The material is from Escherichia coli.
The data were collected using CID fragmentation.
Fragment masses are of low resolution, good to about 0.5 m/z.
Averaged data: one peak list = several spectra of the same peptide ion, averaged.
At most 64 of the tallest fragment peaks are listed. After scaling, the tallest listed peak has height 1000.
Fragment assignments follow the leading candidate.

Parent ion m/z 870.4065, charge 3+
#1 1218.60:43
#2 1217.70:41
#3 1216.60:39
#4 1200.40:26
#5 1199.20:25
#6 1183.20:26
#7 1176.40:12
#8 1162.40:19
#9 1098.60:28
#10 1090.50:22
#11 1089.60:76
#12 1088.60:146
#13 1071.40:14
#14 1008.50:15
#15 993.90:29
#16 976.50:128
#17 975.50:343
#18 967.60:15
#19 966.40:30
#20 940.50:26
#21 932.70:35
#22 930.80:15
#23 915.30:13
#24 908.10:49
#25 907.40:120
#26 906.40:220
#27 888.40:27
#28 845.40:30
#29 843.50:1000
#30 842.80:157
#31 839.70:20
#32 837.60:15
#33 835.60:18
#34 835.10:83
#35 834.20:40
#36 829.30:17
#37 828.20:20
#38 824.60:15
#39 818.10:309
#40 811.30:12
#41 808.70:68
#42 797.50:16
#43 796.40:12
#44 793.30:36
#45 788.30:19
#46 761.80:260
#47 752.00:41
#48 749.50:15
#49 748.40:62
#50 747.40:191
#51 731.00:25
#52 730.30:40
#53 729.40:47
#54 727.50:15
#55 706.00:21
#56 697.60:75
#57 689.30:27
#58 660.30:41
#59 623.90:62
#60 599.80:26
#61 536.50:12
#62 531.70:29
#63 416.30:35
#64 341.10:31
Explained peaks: 416.30 is y3 | 660.30 is y5 | 747.40 is y6 | 975.50 is y8 | 1088.60 is y9 | 1216.60 is y10 | 793.30 is b7 | 906.40 is b8 | 623.90 is b11^2 | 761.80 is b13^2 | 818.10 is b14^2 | 729.40 is y6-H2O | 845.40 is y7-NH3 | 843.50 is y14-H2O^2 | 888.40 is b8-H2O | 748.40 is y6 M+1 | 907.40 is b8 M+1 | 976.50 is y8 M+1 | 1089.60 is y9 M+1
Top candidate: AHHM(ox)DANLPQDFQILDSEDQLR
How sure: very high
Molecular formula: C110H169N33O39S | Intensity explained: 70% | Bond coverage: 9 of 21 | Protein's organism: Escherichia coli | Order not fixed by the main ion series: A1-N7, P9-D11, L15-D16, E18-D19, Q20-R22